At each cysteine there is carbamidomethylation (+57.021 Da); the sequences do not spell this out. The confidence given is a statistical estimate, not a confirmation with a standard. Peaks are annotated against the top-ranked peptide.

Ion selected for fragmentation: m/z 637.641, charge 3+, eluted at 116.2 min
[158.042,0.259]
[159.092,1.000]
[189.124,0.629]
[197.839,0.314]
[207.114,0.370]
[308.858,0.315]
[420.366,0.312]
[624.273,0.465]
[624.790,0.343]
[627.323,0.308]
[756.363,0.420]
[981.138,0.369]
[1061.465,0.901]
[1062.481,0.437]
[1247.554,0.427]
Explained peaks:
* 189.124 = y2 +LG
* 627.323 = b6
* 756.363 = b7 +E
* 1061.465 = b10 +SM[Oxidation]A
* 1247.554 = b11 +W
* 624.273 = b11++
* 159.092 = imm(W)
Possible peptides:
1) LRNDAGESM[Oxidation]AWIQSFLG 90%
PTMs: oxidation on M9; Monoisotopic mass: 1909.8992 Da; Intensity explained: 60%; Bond coverage: 5 of 16; Source protein: Immunoglobulin I-set domain-containing protein (RvY_17945, A0A1D1W412); Residues: 90-106; Species: Ramazzottius varieornatus; Observed mass: 1909.901 Da; Order not fixed by the main ion series: L1-G6, S8-A10, I12-F15, L16-G17

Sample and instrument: Organisms in this study: Ramazzottius varieornatus and Hypsibius exemplaris. Two tardigrade species with different desiccation tolerance were compared by proteomics of their isolated storage cells, aiming to identify protein differences that could explain the tolerance disparity. Storage cells were isolated from starved adult animals of each species. Conditions of this sample: material: storage cells; treatment: starved 48 h. For digestion, trypsin was used. Which instrument and fragmentation? Orbitrap Exploris 480 and HCD.